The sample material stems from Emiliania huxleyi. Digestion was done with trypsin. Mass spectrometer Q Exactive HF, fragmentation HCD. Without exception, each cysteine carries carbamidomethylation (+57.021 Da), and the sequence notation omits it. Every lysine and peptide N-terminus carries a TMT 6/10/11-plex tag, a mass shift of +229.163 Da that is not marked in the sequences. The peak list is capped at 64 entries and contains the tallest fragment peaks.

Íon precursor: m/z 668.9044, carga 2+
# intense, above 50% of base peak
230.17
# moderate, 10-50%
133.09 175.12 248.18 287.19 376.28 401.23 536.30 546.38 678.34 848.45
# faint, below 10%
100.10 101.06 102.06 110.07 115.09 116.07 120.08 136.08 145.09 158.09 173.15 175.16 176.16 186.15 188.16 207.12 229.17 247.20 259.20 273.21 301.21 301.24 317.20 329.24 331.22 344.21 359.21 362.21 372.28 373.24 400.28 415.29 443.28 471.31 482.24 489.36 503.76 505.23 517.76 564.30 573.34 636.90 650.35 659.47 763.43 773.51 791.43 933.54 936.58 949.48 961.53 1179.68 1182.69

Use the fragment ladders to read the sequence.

The precursor has m/z 668.9044 and charge 2+, which gives a neutral mass of 1335.794 Da.

Series: y; read from: C-terminus; start: water plus a proton (19.018):
y1 376.28: +357.26 = K(+229.16)
y2 489.36: +113.08 = L/I
y3 546.38: +57.02 = G
y4 659.47: +113.09 = L/I
y5 773.51: +114.04 = N
y6 936.58: +163.07 = Y
Interval from the last y ion to the full peptide (MH+): 400.22 = a gap (could be G + N, after taking off the terminal +229.16, in either order)

Stepping through the b ions from the N-terminus, beginning from a proton (1.007):
b1 287.19: +286.18 = G with the terminal +229.16
b2 401.23: +114.04 = N
b3 564.30: +163.07 = Y
b4 678.34: +114.04 = N
b5 791.43: +113.09 = L/I
b6 848.45: +57.02 = G
b7 961.53: +113.08 = L/I
Last b -> MH+ - H2O (whole peptide): 357.26 = K(+229.16)

Calculated mass 1335.792 Da; matched peptide GNYNLGIK. Note that the steps do not separate L from I.

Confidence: 99%
Assigned peaks: immonium Y (136.08) | whole tag (230.17) | a1+ (259.20) | b1+ (287.19) | a2+ (373.24) | y1+ (376.28) | b2+ (401.23) | y2+ (489.36) | a3+ (536.30) | y3+ (546.38) | b3+ (564.30) | a4+ (650.35) | y4+ (659.47) | b4+ (678.34) | a5+ (763.43) | y5+ (773.51) | b5+ (791.43) | b6+ (848.45) | a7+ (933.54) | y6+ (936.58) | b7+ (961.53)